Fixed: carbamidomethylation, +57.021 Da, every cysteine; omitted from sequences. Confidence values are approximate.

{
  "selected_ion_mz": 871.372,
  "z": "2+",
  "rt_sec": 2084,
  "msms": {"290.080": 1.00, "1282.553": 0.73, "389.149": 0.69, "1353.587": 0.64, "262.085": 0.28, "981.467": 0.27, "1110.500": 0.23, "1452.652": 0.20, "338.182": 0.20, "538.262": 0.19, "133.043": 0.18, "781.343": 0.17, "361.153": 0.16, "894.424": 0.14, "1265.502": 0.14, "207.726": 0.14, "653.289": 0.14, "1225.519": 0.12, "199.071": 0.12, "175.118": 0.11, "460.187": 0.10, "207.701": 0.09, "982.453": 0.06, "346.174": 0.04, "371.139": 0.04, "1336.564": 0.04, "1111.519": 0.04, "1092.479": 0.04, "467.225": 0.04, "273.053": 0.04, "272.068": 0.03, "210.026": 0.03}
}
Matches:
- CEVAGDESLQDAEYR - confident
Theoretical neutral mass: 1740.7261 Da; Intensity explained: 89%; Protein's organism: Amycolatopsis mediterranei; Neutral mass: 1740.729 Da; Order not fixed by the main ion series: C1-E2
Fragment assignments:
ion	m/z
a1	133.04
y1	175.12
a2	262.09
b2-H2O	272.07
b2	290.08
y2	338.18
a3	361.15
b3-H2O	371.14
b3	389.15
b4	460.19
y3	467.23
y4	538.26
y5	653.29
y6	781.34
y7	894.42
y8	981.47
y9-H2O	1092.48
y9	1110.50
y10	1225.52
y11	1282.55
y12-NH3	1336.56
y12	1353.59
y13	1452.65

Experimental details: The sample under study is from Amycolatopsis mediterranei S699. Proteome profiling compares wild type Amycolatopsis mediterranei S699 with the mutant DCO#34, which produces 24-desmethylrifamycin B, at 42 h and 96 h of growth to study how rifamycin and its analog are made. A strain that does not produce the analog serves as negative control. The sample: material: cells. The enzyme used for digestion was trypsin. The instrument was Q Exactive.